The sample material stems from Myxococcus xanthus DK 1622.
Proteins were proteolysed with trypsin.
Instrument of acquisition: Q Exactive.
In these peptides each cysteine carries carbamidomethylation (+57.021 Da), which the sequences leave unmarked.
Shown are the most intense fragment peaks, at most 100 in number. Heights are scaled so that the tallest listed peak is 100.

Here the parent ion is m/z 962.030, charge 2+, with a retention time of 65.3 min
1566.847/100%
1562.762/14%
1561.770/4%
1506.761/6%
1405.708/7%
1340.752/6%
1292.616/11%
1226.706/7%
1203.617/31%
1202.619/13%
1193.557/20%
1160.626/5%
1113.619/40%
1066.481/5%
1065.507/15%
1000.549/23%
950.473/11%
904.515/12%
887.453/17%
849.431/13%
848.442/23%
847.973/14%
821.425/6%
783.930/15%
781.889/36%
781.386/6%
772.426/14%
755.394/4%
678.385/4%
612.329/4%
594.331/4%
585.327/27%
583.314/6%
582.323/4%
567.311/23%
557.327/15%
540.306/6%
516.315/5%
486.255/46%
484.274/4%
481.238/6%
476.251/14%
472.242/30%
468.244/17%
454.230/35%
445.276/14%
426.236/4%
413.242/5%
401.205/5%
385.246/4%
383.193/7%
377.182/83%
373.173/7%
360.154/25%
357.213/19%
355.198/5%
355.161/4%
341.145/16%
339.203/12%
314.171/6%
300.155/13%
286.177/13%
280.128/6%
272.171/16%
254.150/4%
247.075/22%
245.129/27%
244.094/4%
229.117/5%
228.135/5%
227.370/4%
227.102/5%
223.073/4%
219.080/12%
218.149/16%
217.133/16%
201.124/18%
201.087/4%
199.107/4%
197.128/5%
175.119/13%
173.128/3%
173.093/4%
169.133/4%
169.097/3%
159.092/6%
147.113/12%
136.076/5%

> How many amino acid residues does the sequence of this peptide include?
18 residues.

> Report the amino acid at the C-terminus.
Lysine (K).

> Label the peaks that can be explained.
147.113	y1
218.149	y2
445.276	y5
516.315	y6
772.426	y8
887.453	y9
1000.549	y10
1113.619	y11
1226.706	y12
1340.752	y13
1566.847	y15
783.930	y15(2+)
847.973	y16(2+)
904.515	y17(2+)
229.117	b2
357.213	b3
583.314	b5
755.394	y8-NH3
339.203	b3-H2O
567.311	b10-H2O(2+)
201.124	a2
228.135	GGI internal
341.145	PEN internal
355.198	KPE internal
454.230	PENI internal

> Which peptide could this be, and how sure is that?
DLKPENILLDQQAGGIAK (confidence 0.99)

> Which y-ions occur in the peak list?
y1, y2, y5, y6, y8, y9, y10, y11, y12, y13, y15, y16 and y17.

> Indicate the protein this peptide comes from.
Serine/threonine protein kinase (MXAN_1163, Q1DD50), residues 143 to 160.

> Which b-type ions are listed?
b2, b3 and b5.